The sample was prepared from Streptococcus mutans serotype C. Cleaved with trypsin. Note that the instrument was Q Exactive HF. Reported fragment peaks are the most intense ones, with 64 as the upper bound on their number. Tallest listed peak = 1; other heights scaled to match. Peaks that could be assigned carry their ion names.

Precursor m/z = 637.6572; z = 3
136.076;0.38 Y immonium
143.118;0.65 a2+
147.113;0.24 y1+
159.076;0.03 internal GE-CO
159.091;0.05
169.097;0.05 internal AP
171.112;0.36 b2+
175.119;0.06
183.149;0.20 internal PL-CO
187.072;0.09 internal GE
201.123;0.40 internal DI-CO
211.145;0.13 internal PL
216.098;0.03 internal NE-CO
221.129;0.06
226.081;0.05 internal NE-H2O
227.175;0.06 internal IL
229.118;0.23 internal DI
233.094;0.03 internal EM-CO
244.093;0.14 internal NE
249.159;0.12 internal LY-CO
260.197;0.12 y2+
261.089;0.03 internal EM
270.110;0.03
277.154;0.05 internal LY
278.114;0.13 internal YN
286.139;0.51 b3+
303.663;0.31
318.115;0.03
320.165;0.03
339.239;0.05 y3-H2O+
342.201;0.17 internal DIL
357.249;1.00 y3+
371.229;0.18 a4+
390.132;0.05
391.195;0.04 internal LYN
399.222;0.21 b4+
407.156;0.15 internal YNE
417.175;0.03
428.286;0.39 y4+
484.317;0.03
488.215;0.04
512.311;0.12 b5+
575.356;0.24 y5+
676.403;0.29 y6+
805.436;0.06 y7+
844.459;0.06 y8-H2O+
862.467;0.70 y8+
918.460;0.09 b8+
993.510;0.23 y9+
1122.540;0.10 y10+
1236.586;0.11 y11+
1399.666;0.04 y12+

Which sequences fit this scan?
AVDILYNEMGETFAPLK
Probability correct: 0.99

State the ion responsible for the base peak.
The identity of the m/z 357.249 peak is y3+: the last 3 residues (PLK), charge 1+.